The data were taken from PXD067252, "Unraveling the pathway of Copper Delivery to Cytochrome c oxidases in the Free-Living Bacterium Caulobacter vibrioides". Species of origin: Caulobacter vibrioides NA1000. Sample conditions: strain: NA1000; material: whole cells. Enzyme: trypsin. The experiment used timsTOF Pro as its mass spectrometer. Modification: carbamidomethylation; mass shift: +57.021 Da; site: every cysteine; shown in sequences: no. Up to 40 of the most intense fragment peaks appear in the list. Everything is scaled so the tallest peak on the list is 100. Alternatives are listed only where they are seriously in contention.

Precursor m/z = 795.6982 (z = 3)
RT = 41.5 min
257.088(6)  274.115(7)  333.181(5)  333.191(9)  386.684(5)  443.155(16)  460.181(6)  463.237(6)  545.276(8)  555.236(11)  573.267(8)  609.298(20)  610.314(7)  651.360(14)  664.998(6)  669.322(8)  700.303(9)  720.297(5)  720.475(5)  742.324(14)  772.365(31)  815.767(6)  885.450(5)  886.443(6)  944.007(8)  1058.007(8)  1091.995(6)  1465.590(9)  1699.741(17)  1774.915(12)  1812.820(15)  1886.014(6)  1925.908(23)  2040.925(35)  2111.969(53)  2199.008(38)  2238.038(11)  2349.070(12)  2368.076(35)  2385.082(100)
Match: WSADLLTNHMDDTIYFEGTR
Confidence: 99%
Monoisotopic mass: 2384.0743 Da
Precursor error: -0.6 ppm
Matched intensity: 66%
Bond coverage: 11 of 19
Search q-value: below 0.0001
Protein match: DUF4112 domain-containing protein (CCNA_02461, A0A0H3CAQ1)
Species: Caulobacter vibrioides
Measured neutral mass: 2384.073 Da
Order not shown by the fragments: T7-D12, F16-E17, G18-R20
Labelled peaks:
257.088(6) [?]  274.115(7) [b2]  333.181(5) [?]  333.191(9) [y3]  386.684(5) [y6++]  443.155(16) [?]  460.181(6) [b4]  463.237(6) [?]  545.276(8) [a5]  555.236(11) [?]  573.267(8) [b5]  609.298(20) [y5]  610.314(7) [?]  651.360(14) [?]  664.998(6) [?]  669.322(8) [?]  700.303(9) [b12++]  720.297(5) [?]  720.475(5) [?]  742.324(14) [b13-NH3++]  772.365(31) [y6]  815.767(6) [?]  885.450(5) [y7]  886.443(6) [?]  944.007(8) [?]  1058.007(8) [?]  1091.995(6) [?]  1465.590(9) [?]  1699.741(17) [y14]  1774.915(12) [?]  1812.820(15) [y15]  1886.014(6) [?]  1925.908(23) [y16]  2040.925(35) [y17]  2111.969(53) [y18]  2199.008(38) [y19]  2238.038(11) [?]  2349.070(12) [?]  2368.076(35) [?]  2385.082(100) [precursor]